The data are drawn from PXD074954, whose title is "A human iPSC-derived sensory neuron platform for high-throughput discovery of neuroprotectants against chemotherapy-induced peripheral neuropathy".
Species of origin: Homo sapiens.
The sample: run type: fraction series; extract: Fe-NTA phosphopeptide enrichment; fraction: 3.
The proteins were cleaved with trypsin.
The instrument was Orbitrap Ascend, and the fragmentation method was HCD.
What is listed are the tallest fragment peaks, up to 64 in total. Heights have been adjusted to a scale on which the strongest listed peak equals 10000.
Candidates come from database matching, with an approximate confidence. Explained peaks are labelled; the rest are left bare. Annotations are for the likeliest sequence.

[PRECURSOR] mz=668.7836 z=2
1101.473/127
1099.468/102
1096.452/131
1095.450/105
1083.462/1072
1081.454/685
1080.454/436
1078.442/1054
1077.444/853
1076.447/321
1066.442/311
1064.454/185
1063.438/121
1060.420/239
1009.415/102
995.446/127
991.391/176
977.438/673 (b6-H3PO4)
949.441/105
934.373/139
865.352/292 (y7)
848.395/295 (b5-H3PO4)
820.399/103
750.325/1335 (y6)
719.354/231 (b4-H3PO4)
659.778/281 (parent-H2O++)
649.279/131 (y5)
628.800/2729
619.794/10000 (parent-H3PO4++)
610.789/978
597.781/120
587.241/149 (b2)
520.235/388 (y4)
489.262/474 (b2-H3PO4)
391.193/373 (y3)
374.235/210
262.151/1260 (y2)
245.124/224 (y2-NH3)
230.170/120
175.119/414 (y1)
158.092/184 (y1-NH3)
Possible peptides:
1. [TMTpro]-S[Phospho]DTEEESR (confidence 0.99)
Formula: C43[13C]7H83N12[15N]2O26P; Theoretical neutral mass: 1335.5516 Da; Matched intensity: 61%; Bond coverage: 7 of 7; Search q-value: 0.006; Protein: Serine/Arginine-related protein 53 (RSRC1, Q96IZ7); Protein positions: 6-13; Species: Homo sapiens; Precursor neutral mass: 1335.553 Da; Residues the ladder does not order: none